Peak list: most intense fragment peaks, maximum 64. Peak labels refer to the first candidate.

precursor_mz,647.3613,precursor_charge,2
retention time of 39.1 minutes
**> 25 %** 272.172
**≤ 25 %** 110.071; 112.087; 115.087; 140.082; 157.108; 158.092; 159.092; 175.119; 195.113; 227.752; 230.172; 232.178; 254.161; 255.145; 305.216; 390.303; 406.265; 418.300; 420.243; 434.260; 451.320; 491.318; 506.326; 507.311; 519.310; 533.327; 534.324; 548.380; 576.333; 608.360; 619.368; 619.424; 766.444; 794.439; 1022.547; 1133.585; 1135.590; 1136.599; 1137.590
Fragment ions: 175.119 [y1]; 272.172 [y2]; 406.265 [b1]; 507.311 [b2]; 608.360 [b3]; 794.439 [b4]; 1022.547 [b6]; 157.108 [y1-H2O]; 158.092 [y1-NH3]; 254.161 [y2-H2O]; 255.145 [y2-NH3]; 766.444 [a4]; 112.087 [immonium R-NH3]; 159.092 [immonium W]; 305.216 [whole tag]
Ranking:
  (tmtpro)-TTTWLDPR 0.98
Modified residues: a TMTpro tag on the N-terminus
Formula: C52[13C]7H93N13[15N]2O17
Explained intensity: 72%
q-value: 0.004
Protein match: Membrane-associated guanylate kinase, WW and PDZ domain-containing protein 3 (MAGI3, Q5TCQ9)
Species: Homo sapiens

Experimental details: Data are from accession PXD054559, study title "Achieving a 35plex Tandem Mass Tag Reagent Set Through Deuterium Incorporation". Origin (species): Homo sapiens. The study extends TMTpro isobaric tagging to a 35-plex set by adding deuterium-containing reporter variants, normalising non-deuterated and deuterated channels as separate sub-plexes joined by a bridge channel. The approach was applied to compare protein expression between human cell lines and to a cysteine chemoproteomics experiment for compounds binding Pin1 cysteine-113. The protein sample was treated with trypsin for digestion. The experiment used HCD for fragmentation.